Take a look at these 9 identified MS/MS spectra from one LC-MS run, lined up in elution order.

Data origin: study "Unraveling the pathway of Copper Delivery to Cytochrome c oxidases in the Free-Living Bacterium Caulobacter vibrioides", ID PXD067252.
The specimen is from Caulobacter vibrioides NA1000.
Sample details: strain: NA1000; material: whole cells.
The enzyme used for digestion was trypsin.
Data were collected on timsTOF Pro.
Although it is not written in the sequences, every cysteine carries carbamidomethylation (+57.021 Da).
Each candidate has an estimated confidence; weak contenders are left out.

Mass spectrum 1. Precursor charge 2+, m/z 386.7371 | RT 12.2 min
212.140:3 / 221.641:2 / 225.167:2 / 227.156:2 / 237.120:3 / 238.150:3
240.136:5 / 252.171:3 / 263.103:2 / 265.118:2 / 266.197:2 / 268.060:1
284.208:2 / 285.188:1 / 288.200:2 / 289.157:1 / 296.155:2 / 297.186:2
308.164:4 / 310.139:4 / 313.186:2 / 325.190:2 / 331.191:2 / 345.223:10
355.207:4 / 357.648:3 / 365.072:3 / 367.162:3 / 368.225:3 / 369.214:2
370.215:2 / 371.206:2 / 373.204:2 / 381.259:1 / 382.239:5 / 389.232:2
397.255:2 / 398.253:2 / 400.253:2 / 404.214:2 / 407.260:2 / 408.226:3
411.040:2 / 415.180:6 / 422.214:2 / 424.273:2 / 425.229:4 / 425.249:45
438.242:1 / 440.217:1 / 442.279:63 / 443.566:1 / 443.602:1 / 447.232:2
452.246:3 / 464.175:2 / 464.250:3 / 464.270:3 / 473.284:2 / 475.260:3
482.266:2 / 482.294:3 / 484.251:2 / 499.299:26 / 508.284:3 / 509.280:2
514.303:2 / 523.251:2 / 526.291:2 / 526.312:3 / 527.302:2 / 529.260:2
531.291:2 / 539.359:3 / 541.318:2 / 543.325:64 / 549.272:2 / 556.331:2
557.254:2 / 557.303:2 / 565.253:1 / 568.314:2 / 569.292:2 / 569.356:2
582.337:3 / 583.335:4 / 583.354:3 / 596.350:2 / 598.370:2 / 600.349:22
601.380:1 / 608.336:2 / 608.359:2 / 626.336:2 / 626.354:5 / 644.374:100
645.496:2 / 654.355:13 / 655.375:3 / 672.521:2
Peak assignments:
b2-H2O	212.140
y4++	221.641
y2	288.200
b3-H2O	313.186
b3	331.191
y3	345.223
internal TPGL	369.214
y4-NH3	425.249
y4	442.279
y5-NH3	526.291
y5	543.325
y6-H2O	626.354
y6	644.374
Likeliest peptide: KTTPGLR
How sure: strong, 95%
Chemical formula: C33H61N11O10 | Taxon: Caulobacter vibrioides | Order not shown by the fragments: L6-R7

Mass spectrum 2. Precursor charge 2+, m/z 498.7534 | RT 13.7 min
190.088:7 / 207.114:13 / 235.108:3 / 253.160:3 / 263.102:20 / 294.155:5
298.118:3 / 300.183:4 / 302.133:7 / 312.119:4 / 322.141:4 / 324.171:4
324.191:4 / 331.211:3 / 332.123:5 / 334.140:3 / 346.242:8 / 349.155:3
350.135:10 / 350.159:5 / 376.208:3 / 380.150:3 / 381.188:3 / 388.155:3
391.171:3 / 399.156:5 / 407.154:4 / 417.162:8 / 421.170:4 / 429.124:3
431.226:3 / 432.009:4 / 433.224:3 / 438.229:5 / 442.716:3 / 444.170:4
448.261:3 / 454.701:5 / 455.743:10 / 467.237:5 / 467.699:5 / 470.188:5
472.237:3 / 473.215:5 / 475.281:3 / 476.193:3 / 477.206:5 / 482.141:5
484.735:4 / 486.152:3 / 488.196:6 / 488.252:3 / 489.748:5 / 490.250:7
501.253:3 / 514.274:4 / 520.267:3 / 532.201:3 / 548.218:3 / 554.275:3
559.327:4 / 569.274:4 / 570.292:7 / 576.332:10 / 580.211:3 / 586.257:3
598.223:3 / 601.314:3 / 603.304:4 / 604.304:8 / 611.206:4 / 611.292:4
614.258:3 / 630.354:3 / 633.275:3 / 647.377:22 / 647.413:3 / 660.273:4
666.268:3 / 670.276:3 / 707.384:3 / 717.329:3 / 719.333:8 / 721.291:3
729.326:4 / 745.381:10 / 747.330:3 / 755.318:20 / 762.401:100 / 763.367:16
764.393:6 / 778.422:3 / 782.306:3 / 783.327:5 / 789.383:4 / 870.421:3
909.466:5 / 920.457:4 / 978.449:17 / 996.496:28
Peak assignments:
a2	207.114
b2	235.108
internal ATE	302.133
a3	322.141
y6++	324.191
b3-H2O	332.123
internal FDA	334.140
y3	346.242
b3	350.135
internal DATE	417.162
b4	421.170
y4	475.281
p-H2O++	489.748
y5	576.332
y6-NH3	630.354
y6	647.377
y7-NH3	745.381
y7	762.401
y8	909.466
p	996.496
Likeliest peptide: SFDATEAKK
How sure: very strong, 99%
Chemical formula: C43H69N11O16 | Taxon: Caulobacter vibrioides | Order not shown by the fragments: A7-K9

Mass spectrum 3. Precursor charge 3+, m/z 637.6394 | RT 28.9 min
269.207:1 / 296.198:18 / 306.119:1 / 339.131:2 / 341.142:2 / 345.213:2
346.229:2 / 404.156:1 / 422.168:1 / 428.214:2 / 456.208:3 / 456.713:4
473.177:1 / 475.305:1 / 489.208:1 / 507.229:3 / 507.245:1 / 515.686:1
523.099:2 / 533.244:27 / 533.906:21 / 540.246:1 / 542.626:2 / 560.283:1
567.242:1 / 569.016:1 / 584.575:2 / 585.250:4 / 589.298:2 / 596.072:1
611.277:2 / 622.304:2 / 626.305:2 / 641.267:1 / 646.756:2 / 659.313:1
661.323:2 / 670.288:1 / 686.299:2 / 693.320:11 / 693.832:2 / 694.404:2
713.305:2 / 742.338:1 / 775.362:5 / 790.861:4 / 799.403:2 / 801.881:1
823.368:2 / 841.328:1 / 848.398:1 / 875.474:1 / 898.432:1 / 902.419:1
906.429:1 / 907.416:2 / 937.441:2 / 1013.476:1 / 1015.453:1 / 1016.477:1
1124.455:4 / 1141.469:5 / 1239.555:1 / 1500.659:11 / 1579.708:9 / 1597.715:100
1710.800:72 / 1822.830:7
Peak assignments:
b3-H2O	296.198
internal PDGSV	456.208
y8++	456.713
y9++	507.229
y15+++	533.244
internal PDGSVE	585.250
y5	589.298
b12++	626.305
y13++	693.320
y7	775.362
y17++	906.429
y9	1013.476
y14	1500.659
y15-H2O	1579.708
y15	1597.715
y16	1710.800
Likeliest peptide: VTLPDGSVETHDADEGIR
How sure: very strong, 99%
Chemical formula: C79H127N23O32 | Taxon: Caulobacter vibrioides | Order not shown by the fragments: G6-E9, D14-R18

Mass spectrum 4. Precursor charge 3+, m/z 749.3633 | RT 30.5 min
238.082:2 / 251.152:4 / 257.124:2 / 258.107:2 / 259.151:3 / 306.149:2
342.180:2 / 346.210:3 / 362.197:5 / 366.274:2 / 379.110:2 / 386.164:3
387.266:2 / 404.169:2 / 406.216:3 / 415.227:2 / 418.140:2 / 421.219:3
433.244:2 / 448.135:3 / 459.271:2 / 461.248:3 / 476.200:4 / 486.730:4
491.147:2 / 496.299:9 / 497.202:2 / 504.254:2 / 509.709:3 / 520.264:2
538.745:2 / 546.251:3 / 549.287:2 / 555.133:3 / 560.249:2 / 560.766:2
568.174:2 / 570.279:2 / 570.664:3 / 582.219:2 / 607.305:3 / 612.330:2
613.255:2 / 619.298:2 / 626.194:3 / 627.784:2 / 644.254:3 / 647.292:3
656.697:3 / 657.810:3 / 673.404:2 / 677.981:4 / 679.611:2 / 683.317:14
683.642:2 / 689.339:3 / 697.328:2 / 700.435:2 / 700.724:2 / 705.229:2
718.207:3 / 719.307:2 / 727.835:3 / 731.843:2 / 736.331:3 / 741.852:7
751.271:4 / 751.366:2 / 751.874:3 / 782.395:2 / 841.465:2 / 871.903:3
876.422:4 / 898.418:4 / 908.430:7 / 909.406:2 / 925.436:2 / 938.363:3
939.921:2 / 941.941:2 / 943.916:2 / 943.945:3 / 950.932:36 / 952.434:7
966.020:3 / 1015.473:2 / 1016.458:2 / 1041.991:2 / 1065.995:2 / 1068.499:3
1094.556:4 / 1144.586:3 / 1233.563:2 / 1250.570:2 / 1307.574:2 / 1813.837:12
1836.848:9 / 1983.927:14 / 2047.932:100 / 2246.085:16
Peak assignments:
b3	346.210
b4-H2O	415.227
b4	433.244
y8++	486.730
y4	496.299
b10-NH3++	520.264
y9++	560.249
b6	619.298
y18+++	683.317
y13-NH3++	727.835
y13++	736.331
y15++	871.903
y16-H2O++	898.418
y17-H2O++	941.941
y17++	950.932
y18-H2O++	1015.473
y16	1813.837
y18-CH4SO	1983.927
y18	2047.932
Likeliest peptide: VVFSADRPPSAM(ox)TEMDAHLR
How sure: strong, 85%
Chemical formula: C95H152N28O31S2 | Taxon: Caulobacter vibrioides | Order not shown by the fragments: P8-A11, T13-D16, A17-R20

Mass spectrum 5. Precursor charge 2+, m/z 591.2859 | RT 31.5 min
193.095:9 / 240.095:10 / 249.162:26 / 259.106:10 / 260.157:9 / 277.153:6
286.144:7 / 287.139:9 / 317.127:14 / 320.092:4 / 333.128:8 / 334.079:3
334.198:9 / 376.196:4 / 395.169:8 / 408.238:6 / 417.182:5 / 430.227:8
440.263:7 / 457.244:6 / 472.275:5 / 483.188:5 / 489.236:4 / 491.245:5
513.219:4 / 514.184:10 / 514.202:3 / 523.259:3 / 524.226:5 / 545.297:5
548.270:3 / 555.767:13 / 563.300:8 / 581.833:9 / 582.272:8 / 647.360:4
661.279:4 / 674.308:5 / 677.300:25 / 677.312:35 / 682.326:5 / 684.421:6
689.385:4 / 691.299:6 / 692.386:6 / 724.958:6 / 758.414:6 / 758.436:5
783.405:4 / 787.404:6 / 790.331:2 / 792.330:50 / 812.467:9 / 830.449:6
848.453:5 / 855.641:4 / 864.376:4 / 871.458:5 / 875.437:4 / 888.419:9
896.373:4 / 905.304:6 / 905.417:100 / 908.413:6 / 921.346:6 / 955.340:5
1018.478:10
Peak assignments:
a2	249.162
b2	277.153
y2-NH3	287.139
internal MNA	317.127
y4	489.236
p-H2O++	582.272
y6	677.300
b7-NH3	790.331
y7	792.330
y8	905.417
Likeliest peptide: YILDGMNAER
How sure: strong, 90%
Chemical formula: C50H80N14O17S | Taxon: Caulobacter vibrioides | Order not shown by the fragments: Y1-I2, G5-M6, N7-R10

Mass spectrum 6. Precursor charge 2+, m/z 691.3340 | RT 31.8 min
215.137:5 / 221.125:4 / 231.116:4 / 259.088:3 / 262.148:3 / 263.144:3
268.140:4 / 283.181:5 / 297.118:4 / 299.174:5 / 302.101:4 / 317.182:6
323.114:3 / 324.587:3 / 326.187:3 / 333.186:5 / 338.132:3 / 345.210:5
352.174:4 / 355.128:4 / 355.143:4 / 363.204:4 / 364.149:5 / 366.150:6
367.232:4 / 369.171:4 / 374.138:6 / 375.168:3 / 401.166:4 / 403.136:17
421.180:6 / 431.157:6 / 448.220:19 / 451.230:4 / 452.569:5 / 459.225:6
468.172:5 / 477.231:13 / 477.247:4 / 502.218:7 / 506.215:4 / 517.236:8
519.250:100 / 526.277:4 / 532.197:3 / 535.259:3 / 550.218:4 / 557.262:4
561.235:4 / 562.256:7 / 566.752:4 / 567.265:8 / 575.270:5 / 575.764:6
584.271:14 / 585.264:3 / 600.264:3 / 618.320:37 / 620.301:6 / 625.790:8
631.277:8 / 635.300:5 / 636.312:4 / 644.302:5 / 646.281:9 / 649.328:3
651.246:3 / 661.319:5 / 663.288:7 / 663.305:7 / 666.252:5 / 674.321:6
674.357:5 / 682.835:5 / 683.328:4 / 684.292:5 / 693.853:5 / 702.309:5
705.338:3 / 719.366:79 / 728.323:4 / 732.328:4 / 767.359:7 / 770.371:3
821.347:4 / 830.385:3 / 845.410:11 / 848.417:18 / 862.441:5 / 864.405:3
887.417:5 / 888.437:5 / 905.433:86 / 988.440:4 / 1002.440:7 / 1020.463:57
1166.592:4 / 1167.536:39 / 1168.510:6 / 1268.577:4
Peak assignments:
b2	215.137
y2	262.148
internal DGE	302.101
y3	333.186
internal TFD	364.149
y4	448.220
b4-H2O	459.225
b4	477.231
y5-NH3	502.218
y5	519.250
y11-H2O++	575.270
y11-NH3++	575.764
y11++	584.271
y6	618.320
y12-H2O++	625.790
a6	635.300
b6	663.305
y7	719.366
y8-H2O	830.385
b8-H2O	845.410
y8	848.417
y9-H2O	887.417
y9	905.433
y10-H2O	1002.440
y10	1020.463
y11	1167.536
y12	1268.577
Likeliest peptide: LTFDGETVADASR
How sure: very strong, 99%
Chemical formula: C58H92N16O23 | Taxon: Caulobacter vibrioides | Order not shown by the fragments: S12-R13

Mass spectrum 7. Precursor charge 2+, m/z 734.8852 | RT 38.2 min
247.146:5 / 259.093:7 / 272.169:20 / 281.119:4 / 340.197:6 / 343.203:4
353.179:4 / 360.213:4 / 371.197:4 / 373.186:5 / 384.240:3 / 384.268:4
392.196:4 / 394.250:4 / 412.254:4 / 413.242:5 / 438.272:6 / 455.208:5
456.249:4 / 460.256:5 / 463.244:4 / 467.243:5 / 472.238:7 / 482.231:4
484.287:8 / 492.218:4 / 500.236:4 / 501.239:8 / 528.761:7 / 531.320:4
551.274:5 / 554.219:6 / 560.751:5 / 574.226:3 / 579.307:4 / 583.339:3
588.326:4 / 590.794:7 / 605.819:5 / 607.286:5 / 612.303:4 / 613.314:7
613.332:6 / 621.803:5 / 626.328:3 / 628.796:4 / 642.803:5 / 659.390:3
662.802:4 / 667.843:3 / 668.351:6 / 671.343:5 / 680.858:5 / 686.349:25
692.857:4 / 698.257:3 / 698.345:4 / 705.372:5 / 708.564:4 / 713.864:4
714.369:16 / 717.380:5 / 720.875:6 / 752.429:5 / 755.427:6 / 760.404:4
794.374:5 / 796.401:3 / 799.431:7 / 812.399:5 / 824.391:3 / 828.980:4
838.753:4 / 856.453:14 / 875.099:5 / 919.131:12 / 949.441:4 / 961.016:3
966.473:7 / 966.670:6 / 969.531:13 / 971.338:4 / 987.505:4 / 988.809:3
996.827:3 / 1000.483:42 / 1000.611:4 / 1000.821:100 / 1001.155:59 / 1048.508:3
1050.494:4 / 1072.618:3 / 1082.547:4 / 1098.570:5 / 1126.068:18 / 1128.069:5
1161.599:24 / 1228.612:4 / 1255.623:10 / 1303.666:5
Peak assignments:
y2	272.169
b4-H2O	353.179
b4	371.197
a5	472.238
b5-H2O	482.231
b5	500.236
b6	613.314
y6	686.349
y7	799.431
y8	856.453
y9	969.531
y10	1098.570
Likeliest peptide: IGAEEIGLALDDPR
How sure: strong, 90%
Chemical formula: C63H105N17O23 | Taxon: Caulobacter vibrioides | Order not shown by the fragments: I1-E4, A9-D12, P13-R14

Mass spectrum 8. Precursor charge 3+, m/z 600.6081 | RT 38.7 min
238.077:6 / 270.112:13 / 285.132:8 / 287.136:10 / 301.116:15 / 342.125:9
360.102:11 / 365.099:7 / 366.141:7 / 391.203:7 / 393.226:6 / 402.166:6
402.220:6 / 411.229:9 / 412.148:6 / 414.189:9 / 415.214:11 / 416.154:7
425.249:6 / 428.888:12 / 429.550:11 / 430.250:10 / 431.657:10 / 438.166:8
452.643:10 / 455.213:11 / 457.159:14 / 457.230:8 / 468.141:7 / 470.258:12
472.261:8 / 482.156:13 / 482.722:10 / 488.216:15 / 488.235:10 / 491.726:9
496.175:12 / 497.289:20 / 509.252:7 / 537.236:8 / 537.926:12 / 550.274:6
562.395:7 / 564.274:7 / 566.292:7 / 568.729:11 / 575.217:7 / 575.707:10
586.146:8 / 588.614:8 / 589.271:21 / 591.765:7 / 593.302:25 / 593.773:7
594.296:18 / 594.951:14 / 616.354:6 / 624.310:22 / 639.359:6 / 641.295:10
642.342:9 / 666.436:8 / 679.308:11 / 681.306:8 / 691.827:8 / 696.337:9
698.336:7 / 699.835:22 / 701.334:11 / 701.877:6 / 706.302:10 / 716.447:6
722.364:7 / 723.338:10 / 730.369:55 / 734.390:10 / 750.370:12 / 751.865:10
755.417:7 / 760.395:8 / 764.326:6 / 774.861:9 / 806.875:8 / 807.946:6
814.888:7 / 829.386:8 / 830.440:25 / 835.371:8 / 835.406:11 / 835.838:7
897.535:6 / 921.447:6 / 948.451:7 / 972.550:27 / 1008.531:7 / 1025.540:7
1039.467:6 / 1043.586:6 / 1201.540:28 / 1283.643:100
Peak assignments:
internal GQT	287.136
b3	301.116
y3	393.226
b4	402.166
y7++	415.214
internal PEDL	455.213
internal DPED	457.159
internal EDLV	457.230
y5	593.302
y12++	699.835
y6	730.369
y13++	750.370
y11	1283.643
Likeliest peptide: DGQTDPEDLVHEAFAR
How sure: strong, 90%
Chemical formula: C76H114N22O29 | Taxon: Caulobacter vibrioides | Order not shown by the fragments: D1-Q3, P6-L9, E12-A13, F14-R16

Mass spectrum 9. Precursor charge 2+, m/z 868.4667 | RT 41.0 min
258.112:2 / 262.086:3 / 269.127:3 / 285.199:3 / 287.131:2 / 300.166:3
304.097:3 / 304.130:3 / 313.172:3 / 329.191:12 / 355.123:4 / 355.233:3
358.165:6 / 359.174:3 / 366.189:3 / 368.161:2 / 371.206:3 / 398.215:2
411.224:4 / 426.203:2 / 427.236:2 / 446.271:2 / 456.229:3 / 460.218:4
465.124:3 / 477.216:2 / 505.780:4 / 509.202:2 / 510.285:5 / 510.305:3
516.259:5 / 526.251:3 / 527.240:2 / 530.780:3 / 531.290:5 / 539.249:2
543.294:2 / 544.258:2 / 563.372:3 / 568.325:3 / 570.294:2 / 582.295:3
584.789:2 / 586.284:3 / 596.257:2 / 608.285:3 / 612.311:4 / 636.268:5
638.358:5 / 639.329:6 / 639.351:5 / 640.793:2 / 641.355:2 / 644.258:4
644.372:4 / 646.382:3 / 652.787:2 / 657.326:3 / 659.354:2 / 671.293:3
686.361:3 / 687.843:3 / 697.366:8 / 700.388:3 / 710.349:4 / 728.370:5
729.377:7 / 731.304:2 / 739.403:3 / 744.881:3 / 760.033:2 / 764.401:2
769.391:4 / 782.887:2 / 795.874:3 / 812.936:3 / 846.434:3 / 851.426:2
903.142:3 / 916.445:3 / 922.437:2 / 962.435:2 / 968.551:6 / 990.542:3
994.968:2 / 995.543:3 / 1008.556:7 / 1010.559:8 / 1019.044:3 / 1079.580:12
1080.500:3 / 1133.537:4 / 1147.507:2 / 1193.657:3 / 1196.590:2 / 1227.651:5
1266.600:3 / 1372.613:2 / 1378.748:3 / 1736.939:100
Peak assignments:
b4-H2O	269.127
b4	287.131
y3	329.191
y4-H2O	426.203
a6	516.259
y5-NH3	526.251
y11-H2O++	531.290
y5	543.294
b6	544.258
b7-H2O	639.329
b7	657.326
y7	697.366
b8-H2O	710.349
b8	728.370
y10-H2O	990.542
y10	1008.556
y11	1079.580
y13	1378.748
Likeliest peptide: SAGAAWLAPTLGPVDPGR
How sure: strong, 90%
Chemical formula: C78H122N22O23 | Taxon: Caulobacter vibrioides | Order not shown by the fragments: S1-A4, P9-L11, G12-P13, V14-D15, P16-R18
Likely also present: IPEAVQMPNLIEVQR/2 at m/z 868.97, with b4 411.224, y5 644.372, b7 769.391, y8 968.551, y10 1227.651